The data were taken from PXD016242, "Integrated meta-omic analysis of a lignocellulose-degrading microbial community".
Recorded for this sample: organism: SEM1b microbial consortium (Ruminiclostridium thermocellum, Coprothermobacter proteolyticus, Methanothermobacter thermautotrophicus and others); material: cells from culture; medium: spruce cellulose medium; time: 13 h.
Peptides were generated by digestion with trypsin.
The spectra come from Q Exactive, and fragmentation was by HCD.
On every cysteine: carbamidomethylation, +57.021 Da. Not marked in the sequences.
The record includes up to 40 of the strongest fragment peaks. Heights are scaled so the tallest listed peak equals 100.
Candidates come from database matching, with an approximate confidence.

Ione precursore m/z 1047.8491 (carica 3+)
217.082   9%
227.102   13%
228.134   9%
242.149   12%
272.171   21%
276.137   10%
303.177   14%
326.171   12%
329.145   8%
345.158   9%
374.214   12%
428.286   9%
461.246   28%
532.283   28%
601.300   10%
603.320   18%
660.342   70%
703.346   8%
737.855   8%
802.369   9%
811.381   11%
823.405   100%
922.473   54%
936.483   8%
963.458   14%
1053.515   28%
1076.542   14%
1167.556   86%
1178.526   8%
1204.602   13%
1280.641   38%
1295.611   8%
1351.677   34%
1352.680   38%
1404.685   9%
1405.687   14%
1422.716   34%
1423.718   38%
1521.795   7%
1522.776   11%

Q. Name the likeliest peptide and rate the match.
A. KM(ox)PEVGGTFIQAESEVAAINMVYGAASAGAR
Conf.: 0.99

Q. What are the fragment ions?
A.
  823.405 y9
  1167.556 y12
  660.342 y8
  922.473 y10
  1280.641 y13
  1352.680 y14 13C
  1423.718 y15 13C
  1422.716 y15
  1351.677 y14
  532.283 y6
  461.246 y5
  1053.515 y11
  603.320 y7
  963.458 b9
  1076.542 b10
  303.177 y3
  1405.687 y15-17
  1204.602 b11
  227.102 int(PE)
  374.214 y4
  242.149 int(IQ)
  326.171 int(PEV)
  601.300 b5
  276.137 b2
  802.369 b15-17^2
  345.158 int(NMV)
  217.082 int(ES)
  1404.685 b13
  228.134 int(IN)
  329.145 int(QAE)
  703.346 y15-17^2
  1521.795 y16